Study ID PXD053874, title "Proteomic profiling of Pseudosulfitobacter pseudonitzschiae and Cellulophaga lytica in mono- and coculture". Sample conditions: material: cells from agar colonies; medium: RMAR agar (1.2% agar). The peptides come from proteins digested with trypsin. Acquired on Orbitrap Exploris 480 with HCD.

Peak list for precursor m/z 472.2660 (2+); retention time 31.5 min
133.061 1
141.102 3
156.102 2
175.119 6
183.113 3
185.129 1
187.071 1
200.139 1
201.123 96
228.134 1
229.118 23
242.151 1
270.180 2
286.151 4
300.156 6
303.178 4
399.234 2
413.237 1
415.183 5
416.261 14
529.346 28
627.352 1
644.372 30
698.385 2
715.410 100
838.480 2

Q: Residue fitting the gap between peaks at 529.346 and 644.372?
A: Delta = 115.026; match: aspartate (D) (residue mass 115.027).

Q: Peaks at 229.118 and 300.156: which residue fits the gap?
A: Spacing 71.038 -> alanine (A), residue mass 71.037.

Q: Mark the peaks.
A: {"y1+": 175.119, "internal-IA": 185.129, "internal-AD": 187.071, "a2+": 201.123, "b2+": 229.118, "internal-LQ": 242.151, "y2-NH3+": 286.151, "b3+": 300.156, "y2+": 303.178, "y3-NH3+": 399.234, "internal-IADI": 413.237, "b4+": 415.183, "y3+": 416.261, "y4+": 529.346, "y5-NH3+": 627.352, "y5+": 644.372, "y6-NH3+": 698.385, "y6+": 715.410}

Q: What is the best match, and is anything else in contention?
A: DIADILQR (high)

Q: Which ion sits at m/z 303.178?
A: Ion y2+ is the peak at m/z 303.178: the last 2 residues (QR), charge 1+.

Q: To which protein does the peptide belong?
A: Ribosome-binding factor A (rbfA, F0RGU0, Cellulophaga lytica), residues 16 to 23.

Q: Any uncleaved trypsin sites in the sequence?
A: Zero missed sites.

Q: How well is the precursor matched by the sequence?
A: Error +4.2 ppm vs. calculated m/z 472.2640.